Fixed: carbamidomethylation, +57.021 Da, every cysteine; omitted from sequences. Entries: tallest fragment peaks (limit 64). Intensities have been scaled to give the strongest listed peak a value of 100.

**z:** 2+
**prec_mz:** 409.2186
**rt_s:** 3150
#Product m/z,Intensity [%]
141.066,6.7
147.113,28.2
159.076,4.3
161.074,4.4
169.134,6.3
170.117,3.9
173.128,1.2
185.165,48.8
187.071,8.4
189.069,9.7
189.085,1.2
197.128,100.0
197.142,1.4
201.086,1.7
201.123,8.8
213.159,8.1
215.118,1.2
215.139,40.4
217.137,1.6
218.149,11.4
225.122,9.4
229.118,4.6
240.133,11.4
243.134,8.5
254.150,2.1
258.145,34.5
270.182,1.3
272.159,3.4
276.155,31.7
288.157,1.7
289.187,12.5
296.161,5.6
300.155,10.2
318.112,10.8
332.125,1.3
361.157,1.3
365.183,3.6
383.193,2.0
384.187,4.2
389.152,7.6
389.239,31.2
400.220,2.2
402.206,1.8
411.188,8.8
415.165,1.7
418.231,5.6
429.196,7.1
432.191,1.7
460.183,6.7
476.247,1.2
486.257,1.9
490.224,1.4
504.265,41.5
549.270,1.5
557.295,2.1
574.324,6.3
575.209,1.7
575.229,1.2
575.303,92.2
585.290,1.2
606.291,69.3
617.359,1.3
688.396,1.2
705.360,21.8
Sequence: EIADIEK
Posterior probability: 0.70
Also possible: EIADLEK 0.25
Mass alone cannot separate the I and L versions.
Precursor neutral mass: 816.423 Da
Interpreted peaks for the first candidate: 575.303 -> y5 | 504.265 -> y4 | 215.139 -> a2 | 258.145 -> y2-H2O | 276.155 -> y2 | 389.239 -> y3 | 147.113 -> y1 | 300.155 -> int IAD | 225.122 -> b2-H2O | 201.123 -> int DI-CO | 411.188 -> b4-H2O | 243.134 -> b2 | 187.071 -> int AD | 429.196 -> b4 | 296.161 -> b3-H2O | 229.118 -> int DI | 159.076 -> int AD-CO | 557.295 -> y5-H2O | 486.257 -> y4-H2O | 288.157 -> y5++
Likely also present: LVGMEAAK/2 at m/z 409.73, with 213.159 -> b2 | 218.149 -> y2 | 270.182 -> b3 | 289.187 -> y3 | 418.231 -> y4 | 549.270 -> y5 | 606.291 -> y6 | 705.360 -> y7

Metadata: Sample details: organism: Bdellovibrio bacteriovorus; material: cells; extract: whole cell extract; method: Q Exactive, HCD, 120 min gradient. Enzyme used for proteolysis: trypsin. Note that fragmentation was by HCD.